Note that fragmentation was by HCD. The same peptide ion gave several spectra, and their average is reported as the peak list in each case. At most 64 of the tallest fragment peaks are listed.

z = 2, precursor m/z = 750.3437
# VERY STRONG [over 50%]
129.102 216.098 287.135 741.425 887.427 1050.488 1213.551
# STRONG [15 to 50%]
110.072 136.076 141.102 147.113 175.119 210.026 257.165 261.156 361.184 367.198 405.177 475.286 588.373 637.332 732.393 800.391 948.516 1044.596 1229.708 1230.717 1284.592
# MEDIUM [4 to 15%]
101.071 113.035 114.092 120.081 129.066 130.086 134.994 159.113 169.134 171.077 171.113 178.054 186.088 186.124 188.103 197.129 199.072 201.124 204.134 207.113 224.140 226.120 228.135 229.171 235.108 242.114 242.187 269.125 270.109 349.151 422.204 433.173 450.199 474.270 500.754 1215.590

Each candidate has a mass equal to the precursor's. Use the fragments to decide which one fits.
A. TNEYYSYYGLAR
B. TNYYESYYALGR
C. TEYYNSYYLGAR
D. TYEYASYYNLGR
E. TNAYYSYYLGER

Answer: E
Per candidate, the matched b and y ions number 3 for A, 3 for B, 1 for C, 1 for D and 12 for E.

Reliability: 99%
Explained peaks: [(136.076, "immonium Y"), (171.113, "int LG"), (175.119, "y1"), (186.088, "int NA"), (188.103, "a2"), (199.072, "b2-NH3"), (207.113, "int AY-CO"), (216.098, "b2"), (235.108, "int AY"), (269.125, "b3-H2O"), (270.109, "b3-NH3"), (287.135, "b3"), (349.151, "int NAY"), (361.184, "y3"), (422.204, "a4"), (433.173, "b4-NH3"), (450.199, "b4"), (474.270, "y4"), (637.332, "y5"), (800.391, "y6"), (887.427, "y7"), (1050.488, "y8"), (1213.551, "y9"), (1284.592, "y10")]